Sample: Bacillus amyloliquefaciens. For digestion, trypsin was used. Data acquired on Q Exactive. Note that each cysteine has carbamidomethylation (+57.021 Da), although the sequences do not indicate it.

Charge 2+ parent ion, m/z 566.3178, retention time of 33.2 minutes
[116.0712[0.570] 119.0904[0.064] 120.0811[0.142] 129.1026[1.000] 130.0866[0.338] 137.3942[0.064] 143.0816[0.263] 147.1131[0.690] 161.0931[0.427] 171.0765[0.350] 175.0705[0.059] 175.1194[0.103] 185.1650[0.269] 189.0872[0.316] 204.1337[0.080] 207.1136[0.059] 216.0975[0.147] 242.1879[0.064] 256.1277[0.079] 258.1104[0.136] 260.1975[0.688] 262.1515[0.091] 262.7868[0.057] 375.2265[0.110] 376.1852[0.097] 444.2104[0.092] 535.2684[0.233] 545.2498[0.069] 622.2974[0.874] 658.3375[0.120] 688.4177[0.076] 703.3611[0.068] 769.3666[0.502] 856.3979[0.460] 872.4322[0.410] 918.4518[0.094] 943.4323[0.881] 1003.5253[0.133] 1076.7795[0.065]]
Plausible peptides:
1. KAEDTIVDIK, probability 99%
Mods: none
Formula: C49H86N12O18
Calculated monoisotopic mass: 1130.6183 Da
Intensity explained: 36%
Precursor neutral mass: 1130.621 Da
Peak annotations: y_1-H2O = 129.10; y_1-NH3 = 130.09; y_1 = 147.11; y_2 = 260.20; y_3 = 375.23; b_4 = 444.21; b_5 = 545.25; b_6 = 658.34; y_6 = 688.42; b_8 = 872.43; y_9 = 1003.53